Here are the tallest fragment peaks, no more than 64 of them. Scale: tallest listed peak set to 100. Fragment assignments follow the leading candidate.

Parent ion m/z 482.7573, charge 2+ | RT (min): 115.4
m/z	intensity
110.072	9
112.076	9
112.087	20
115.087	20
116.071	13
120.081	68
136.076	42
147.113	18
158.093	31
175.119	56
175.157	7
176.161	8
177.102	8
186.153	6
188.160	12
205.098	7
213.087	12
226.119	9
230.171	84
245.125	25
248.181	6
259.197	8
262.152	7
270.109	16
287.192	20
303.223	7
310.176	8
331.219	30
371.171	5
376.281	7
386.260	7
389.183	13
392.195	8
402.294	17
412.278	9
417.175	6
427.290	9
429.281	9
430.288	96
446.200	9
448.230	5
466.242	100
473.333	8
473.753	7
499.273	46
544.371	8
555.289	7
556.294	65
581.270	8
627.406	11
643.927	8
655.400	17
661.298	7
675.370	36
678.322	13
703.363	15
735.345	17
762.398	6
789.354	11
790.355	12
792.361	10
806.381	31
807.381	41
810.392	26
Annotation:
| m/z | ion |
|---|---|
| 175.12 | y1 |
| 262.15 | y2 |
| 466.24 | y4 |
| 581.27 | y5 |
| 678.32 | y6 |
| 287.19 | b1 |
| 499.27 | b3 |
| 556.29 | b4 |
| 703.36 | b5 |
| 158.09 | y1-NH3 |
| 245.13 | y2-NH3 |
| 392.20 | y3-NH3 |
| 448.23 | y4-H2O |
| 661.30 | y6-NH3 |
| 259.20 | a1 |
| 675.37 | a5 |
| 473.75 | prec-H2O++ |
| 270.11 | int(PDG) |
| 417.18 | int(PDGF) |
| 112.09 | Imm-R-NH3 |
| 120.08 | Imm-F |
| 230.17 | cleaved tag |
Sequence: [TMT6plex]-GPDGFSR
How sure: almost certain
Molecular formula: C39[13C]4H66N11[15N]O13 | Source protein: Gem-associated protein 7 (Gemin7, Q9CWY4) | Residues: 19-25 | Neutral mass: 963.500 Da

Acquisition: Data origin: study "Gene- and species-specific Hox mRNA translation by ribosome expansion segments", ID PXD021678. Derived from Mus musculus. Conditions of this sample: strain: C3H/10T1/2; material: cell lysate; extract: 4xS1m aptamer RNA pulldown, RNase A eluate. The digesting enzyme was trypsin. The measurements used LTQ Orbitrap Elite as the mass spectrometer and HCD for fragmentation.